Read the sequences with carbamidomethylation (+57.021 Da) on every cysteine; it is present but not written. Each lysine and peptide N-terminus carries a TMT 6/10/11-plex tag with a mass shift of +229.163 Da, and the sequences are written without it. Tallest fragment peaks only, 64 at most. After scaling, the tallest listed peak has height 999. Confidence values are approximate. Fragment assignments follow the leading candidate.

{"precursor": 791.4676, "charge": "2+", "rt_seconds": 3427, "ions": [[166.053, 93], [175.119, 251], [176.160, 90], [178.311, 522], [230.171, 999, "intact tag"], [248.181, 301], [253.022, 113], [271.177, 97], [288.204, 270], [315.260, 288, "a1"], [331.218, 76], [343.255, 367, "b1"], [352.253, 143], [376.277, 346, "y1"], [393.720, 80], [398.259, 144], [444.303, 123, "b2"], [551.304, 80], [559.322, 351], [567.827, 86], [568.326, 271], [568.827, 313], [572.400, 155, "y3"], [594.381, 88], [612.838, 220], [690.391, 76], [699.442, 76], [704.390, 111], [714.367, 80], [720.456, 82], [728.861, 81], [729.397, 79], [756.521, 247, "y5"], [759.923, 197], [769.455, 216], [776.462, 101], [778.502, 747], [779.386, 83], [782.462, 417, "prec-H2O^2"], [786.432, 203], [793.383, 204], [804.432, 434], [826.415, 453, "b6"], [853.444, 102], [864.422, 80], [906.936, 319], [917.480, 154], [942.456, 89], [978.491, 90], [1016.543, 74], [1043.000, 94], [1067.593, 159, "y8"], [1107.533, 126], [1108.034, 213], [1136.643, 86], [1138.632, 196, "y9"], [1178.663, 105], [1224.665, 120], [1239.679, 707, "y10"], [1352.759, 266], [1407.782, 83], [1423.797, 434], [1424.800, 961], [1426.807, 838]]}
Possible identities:
1. ITASSDLAPVK with a sodium ion in place of a proton (+21.982 Da) (unlocalised) [0.90]
Precursor neutral mass: 1580.921 Da

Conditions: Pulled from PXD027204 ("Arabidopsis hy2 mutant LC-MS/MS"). Species sampled: Arabidopsis thaliana. Digest: trypsin. The instrument in this experiment was Orbitrap Fusion Lumos; ions were fragmented by HCD.